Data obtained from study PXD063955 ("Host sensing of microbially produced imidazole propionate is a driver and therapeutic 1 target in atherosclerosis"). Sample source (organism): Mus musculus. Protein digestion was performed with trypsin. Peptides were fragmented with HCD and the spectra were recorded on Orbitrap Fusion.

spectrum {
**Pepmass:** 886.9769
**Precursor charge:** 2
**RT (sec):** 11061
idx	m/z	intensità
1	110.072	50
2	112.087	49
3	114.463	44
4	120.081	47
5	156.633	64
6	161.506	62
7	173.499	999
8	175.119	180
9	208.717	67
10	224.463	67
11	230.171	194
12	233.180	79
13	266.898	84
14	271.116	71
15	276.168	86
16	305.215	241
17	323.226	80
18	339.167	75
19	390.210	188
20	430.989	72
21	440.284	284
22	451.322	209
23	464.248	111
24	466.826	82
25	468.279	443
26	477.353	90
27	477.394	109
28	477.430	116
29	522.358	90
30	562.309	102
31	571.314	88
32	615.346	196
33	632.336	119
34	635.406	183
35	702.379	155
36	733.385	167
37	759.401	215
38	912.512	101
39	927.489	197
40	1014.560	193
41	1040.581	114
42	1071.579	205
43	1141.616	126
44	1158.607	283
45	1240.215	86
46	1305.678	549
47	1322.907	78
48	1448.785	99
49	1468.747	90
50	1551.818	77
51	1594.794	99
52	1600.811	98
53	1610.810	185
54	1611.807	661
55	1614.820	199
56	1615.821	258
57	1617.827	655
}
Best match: [TMTpro]-YFSGPAITLENTR
Confidence in the match: 99%
PTMs: a TMTpro tag on the N-terminus
Elemental formula: C74[13C]7H126N18[15N]2O24
Calculated mass: 1771.9429 Da
Share of listed intensity explained: 41%
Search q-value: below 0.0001
Neutral mass: 1771.939 Da
Residues the ladder does not order: P5-A6, L9-E10
Labelled peaks: immonium R-NH3 = 112.087, immonium F = 120.081, y(1) = 175.119, y(2) = 276.168, tag ion = 305.215, y(3) = 390.210, a(1) = 440.284, b(1) = 468.279, b(2) = 615.346, y(5) = 632.336, b(3) = 702.379, y(6) = 733.385, b(4) = 759.401, b(6) = 927.489, y(9) = 1014.560, b(7) = 1040.581, y(10) = 1071.579, b(8) = 1141.616, y(11) = 1158.607, y(12) = 1305.678